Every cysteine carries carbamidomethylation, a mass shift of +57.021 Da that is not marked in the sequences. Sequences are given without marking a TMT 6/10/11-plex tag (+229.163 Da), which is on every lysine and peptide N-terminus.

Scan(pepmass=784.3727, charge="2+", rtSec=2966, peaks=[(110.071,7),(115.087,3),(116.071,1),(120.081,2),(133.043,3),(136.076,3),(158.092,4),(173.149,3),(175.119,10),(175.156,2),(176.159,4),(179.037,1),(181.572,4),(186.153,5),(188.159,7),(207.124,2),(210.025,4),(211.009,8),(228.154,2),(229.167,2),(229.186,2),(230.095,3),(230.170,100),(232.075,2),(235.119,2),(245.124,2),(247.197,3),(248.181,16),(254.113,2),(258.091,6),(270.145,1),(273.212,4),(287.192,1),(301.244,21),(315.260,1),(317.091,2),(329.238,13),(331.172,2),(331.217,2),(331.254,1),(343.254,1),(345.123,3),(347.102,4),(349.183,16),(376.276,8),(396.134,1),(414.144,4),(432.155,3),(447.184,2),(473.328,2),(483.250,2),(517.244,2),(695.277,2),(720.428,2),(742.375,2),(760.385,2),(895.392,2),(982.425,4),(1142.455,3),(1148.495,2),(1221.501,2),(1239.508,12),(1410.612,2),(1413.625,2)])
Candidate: VPCSSLCADSSR (near certain)
Modified residues: only the fixed ones | Formula: C59[13C]4H107N18[15N]O23S2 | Calculated mass: 1566.7333 Da | Matched intensity: 61%
Peak identities:
230.170,cleaved tag
301.244,a1
349.183,y3
329.238,b1
1239.508,y11
175.119,y1
982.425,y9
347.102,internal CAD
158.092,y1-NH3
1142.455,y10
345.123,internal PCS
133.043,C(cam) immonium
432.155,internal PCSS
245.124,y2-NH3
695.277,y6
760.385,b5
895.392,y8
1221.501,y11-H2O
331.172,y3-H2O
447.184,y4-NH3
742.375,b5-H2O

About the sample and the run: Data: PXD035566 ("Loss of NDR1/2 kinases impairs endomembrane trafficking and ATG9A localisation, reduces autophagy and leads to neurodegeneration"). The biological material was derived from Mus musculus. Hippocampus lysis, trypsin digestion, TMT 10-plex labelling, pooling, C18 cleanup, sequential TiO2/Fe-NTA phosphoenrichment (flow-through for total proteome), high-pH reversed-phase fractionation; DDA on Orbitrap Eclipse with HCD MS2 or SPS MS3. Sample details: strain: C57BL/6J background; material: hippocampus; time: postnatal day 20; extract: total proteome (phospho-enrichment flow-through), high-pH reversed-phase fraction; tmt mix: 5 control and 5 Ndr1/2 double knockout hippocampi; fraction: high-pH fraction 4. The digestion used trypsin. Spectra were acquired by HCD fragmentation; the instrument was Orbitrap Eclipse.